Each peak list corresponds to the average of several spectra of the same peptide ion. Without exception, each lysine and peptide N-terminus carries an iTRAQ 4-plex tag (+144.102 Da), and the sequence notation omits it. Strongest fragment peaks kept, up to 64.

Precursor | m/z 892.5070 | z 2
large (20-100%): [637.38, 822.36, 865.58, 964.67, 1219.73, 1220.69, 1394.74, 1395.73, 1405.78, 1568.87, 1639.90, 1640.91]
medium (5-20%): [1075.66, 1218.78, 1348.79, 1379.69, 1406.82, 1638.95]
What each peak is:
  1219.73 y9
  1348.79 y10 +E
  1405.78 y11 +G
  1568.87 y12 +Y
  1379.69 b11-NH3
  1220.69 y9 13C
  1406.82 y11 13C
Best hit: AYGEAANVFGKPK (probable, 90%)
Modifications: only the fixed ones
Formula: C74[13C]9H130N19[15N]3O21
Matched intensity: 40%
Backbone bonds with an ion: 4 of 12
Protein: Oxygen-evolving enhancer protein 2-1, chloroplastic (PSBP1, Q42029)
Protein positions: 78-90
Taxon: Arabidopsis thaliana

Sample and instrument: The sample under study is from Arabidopsis thaliana. The technique used to fragment the peptides was CID. Low-resolution MS/MS; allow 0.5 m/z on fragment masses.